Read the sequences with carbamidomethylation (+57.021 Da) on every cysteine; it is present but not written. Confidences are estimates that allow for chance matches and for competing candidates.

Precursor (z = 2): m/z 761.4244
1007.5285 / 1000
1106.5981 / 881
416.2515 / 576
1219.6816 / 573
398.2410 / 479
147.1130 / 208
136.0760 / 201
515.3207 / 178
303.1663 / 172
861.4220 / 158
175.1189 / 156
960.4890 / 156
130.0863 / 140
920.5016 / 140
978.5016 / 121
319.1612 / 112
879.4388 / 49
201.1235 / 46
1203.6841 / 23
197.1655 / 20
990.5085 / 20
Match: SSKLVSANRLFGDK (confidence 90%)
Formula: C66H112N20O21
Intensity explained: 83%
Bond coverage: 6 of 13
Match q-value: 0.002
Neutral mass: 1520.834 Da
Peak labels:
1007.5285 / 1000 y9
1106.5981 / 881 y10
416.2515 / 576 b4
1219.6816 / 573 y11
398.2410 / 479 b4-18
147.1130 / 208 y1
136.0760 / 201 ?
515.3207 / 178 b5
303.1663 / 172 b3
861.4220 / 158 ?
175.1189 / 156 ?
960.4890 / 156 ?
130.0863 / 140 y1-17
920.5016 / 140 y8
978.5016 / 121 ?
319.1612 / 112 y3
879.4388 / 49 ?
201.1235 / 46 ?
1203.6841 / 23 b11
197.1655 / 20 ?
990.5085 / 20 y9-17

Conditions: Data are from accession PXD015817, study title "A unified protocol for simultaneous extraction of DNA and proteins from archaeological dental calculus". Sample organism: Homo sapiens. Experimental condition: material: archaeological dental calculus. Proteins were proteolysed with trypsin. MS used: Q Exactive.